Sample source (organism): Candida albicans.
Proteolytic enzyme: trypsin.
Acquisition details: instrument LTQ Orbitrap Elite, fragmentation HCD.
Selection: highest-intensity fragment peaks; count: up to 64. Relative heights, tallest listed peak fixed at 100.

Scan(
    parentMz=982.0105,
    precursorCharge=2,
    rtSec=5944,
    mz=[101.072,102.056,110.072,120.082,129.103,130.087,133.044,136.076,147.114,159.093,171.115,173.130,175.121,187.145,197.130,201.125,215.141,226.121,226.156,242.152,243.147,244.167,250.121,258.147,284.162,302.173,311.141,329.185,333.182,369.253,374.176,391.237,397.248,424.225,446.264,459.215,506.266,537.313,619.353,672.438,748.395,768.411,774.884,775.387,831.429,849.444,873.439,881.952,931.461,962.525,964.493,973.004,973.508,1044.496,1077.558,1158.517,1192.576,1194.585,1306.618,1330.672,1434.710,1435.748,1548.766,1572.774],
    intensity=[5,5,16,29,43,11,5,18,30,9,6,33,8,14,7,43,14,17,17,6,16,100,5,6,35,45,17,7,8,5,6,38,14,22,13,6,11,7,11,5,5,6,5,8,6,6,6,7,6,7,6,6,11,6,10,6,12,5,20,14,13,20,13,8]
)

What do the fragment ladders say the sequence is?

The precursor's neutral mass is 1962.006 Da, given m/z 982.0105 and charge 2+.

y ions in order from the C-terminus, measured from water plus a proton (19.018):
y1 147.114: +128.096 = K
y2 244.167: +97.053 = P
y3 391.237: +147.070 = F
y4 506.266: +115.029 = D
y5 619.353: +113.087 = L/I
y6 748.395: +129.042 = E
y7 849.444: +101.049 = T
y8 962.525: +113.081 = L/I
y9 1077.558: +115.033 = D
y10 1192.576: +115.018 = D
y11 1306.618: +114.042 = N
y12 1434.710: +128.092 = K
y13 1548.766: +114.056 = N
Remaining mass between the last y ion and MH+: 414.25 = a gap (residues unknown)

The b-ion series, read from the N-terminus, with a start of 1.007 (one proton):
b2 201.125: +200.118 = possibly L/I + S, or T + V
b3 302.173: +101.048 = T
b ion 1572.774: +1270.601 = a gap (residues unknown)
Spacing between the final b ion and MH+ minus water: 372.23 = a gap (residues unknown)

The complement of y 1548.766 lies 113.08 from b 302.173: L/I

Sequence with mass gaps: <gap 200.118>TLNKNDDLTELDFPK. Any L could be I.

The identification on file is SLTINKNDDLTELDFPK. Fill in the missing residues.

200.118 Da is SL, whose residues add up to 200.116.
Whole peptide: calculated 1961.995 Da, measured 1962.006.

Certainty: confident
Peak assignments: 102.056 -> immonium E | 120.082 -> immonium F | 129.103 -> y1-18 | 130.087 -> y1-17 | 147.114 -> y1 | 173.130 -> a2 | 187.145 -> LT-28 internal | 197.130 -> LT-18 internal | 201.125 -> b2 | 215.141 -> LT internal | 226.156 -> y2-18 | 243.147 -> NK internal | 244.167 -> y2 | 284.162 -> b3-18 | 302.173 -> b3 | 329.185 -> TIN internal | 391.237 -> y3 | 397.248 -> b4-18 | 459.215 -> DLTE internal | 506.266 -> y4 | 619.353 -> y5 | 748.395 -> y6 | 774.884 -> y13^2+ | 775.387 -> y13^2+ M+1 | 831.429 -> y14^2+ | 849.444 -> y7 | 873.439 -> y15-17^2+ | 881.952 -> y15^2+ | 962.525 -> y8 | 973.004 -> prec-18^2+ | 973.508 -> prec-17^2+ | 1077.558 -> y9 | 1192.576 -> y10 | 1306.618 -> y11 | 1434.710 -> y12 | 1548.766 -> y13 | 1572.774 -> b14